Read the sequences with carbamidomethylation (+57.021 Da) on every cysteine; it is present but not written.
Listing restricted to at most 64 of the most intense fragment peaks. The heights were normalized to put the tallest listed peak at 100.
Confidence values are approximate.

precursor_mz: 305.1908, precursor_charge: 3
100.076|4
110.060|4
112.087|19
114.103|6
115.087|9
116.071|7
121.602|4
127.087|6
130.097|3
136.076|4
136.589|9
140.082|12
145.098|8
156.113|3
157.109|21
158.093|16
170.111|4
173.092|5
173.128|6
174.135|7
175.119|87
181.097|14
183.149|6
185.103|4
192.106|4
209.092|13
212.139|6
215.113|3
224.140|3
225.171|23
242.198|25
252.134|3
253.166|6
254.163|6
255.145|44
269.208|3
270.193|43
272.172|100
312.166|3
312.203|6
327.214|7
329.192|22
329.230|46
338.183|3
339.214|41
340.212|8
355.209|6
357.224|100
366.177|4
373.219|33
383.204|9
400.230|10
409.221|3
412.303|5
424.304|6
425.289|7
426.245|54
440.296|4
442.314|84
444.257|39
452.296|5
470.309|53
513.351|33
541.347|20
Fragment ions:
112.087 → R-NH3 immonium
127.087 → b2-NH3²⁺
136.589 → y2²⁺
145.098 → int. AT-CO
157.109 → y1-H2O
158.093 → y1-NH3
170.111 → b3-H2O²⁺
173.092 → int. AT
175.119 → y1
242.198 → a2
253.166 → b2-NH3
254.163 → y2-H2O
255.145 → y2-NH3
270.193 → b2
272.172 → y2
329.230 → a3
339.214 → b3-H2O
355.209 → y3-H2O
357.224 → b3
373.219 → y3
426.245 → y4-H2O
442.314 → a4
444.257 → y4
452.296 → b4-H2O
470.309 → b4
513.351 → a5
541.347 → b5
Proposed sequence: RISLATPR
Certainty: almost certain
Mods: none
Calculated monoisotopic mass: 912.5505 Da
Precursor error: +0.1 ppm
Intensity explained: 78%
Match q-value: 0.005
Precursor neutral mass: 912.551 Da
Residues whose order the peaks leave open: R1-I2

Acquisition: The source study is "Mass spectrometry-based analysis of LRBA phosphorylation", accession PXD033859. Derived from Mus musculus. Experimental condition: strain: HEK293T; extract: trypsin digest. The proteins underwent trypsin digestion. Mass spectrometer used: Orbitrap Fusion Lumos.